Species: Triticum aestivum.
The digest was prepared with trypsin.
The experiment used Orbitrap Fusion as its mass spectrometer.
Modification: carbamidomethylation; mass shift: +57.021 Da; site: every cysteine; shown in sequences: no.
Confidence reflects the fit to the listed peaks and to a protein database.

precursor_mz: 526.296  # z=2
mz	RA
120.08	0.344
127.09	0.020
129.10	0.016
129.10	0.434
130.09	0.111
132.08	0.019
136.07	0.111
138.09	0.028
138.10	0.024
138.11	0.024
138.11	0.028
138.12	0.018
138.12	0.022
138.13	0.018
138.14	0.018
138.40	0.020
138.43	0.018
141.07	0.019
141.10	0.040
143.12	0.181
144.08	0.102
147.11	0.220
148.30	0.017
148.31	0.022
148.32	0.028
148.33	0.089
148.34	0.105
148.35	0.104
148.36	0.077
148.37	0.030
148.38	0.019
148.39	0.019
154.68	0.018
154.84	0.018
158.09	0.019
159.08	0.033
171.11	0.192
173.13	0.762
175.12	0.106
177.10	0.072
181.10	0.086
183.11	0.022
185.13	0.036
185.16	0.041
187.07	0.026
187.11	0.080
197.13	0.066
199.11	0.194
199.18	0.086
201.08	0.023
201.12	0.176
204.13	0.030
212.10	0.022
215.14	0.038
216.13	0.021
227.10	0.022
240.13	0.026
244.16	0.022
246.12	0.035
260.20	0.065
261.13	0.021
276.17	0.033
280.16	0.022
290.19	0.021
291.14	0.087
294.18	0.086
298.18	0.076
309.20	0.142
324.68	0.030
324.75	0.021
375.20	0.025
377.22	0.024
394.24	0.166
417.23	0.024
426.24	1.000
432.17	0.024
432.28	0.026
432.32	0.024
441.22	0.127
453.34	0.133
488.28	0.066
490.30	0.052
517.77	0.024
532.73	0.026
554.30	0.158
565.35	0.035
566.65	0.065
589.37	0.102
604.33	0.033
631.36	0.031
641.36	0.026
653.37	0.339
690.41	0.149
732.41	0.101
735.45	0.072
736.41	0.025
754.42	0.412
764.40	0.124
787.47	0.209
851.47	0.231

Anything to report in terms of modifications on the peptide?
Yes, it has oxidation on M7.

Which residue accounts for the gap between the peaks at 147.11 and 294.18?
The residue matching the gap of 147.07 is phenylalanine (F), residue mass 147.07.

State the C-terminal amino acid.
Lysine [K].

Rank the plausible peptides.
1. SIPTVLM[Oxidation]FK, 99%

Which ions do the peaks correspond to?
y1 +K = 147.11, y2 +F = 294.18, y3 +M[Oxidation] = 441.22, y4 +L = 554.30, y5 +V = 653.37, y6 +T = 754.42, y7 +P = 851.47, y7^2 = 426.24, b2 +SI = 201.12, b3 +P = 298.18, y1-H2O = 129.10, y1-NH3 = 130.09, y2-H2O = 276.17, y3-CH4SO = 377.22, y4-CH4SO = 490.30, y5-CH4SO = 589.37, y6-CH4SO = 690.41, y6-H2O = 736.41, y7-CH4SO = 787.47, y7-CH4SO^2 = 394.24, y7-H2O^2 = 417.23, b2-H2O = 183.11, b3-H2O = 280.16, a2 = 173.13, int(PT-CO) = 171.11, int(PT-H2O) = 181.10, int(PT) = 199.11, int(LM[Oxidation]) = 261.13, F immonium = 120.08

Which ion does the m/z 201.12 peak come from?
Peak m/z 201.12 -> b2: the first 2 residues (SI), charge 1+.

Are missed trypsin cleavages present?
No site was missed.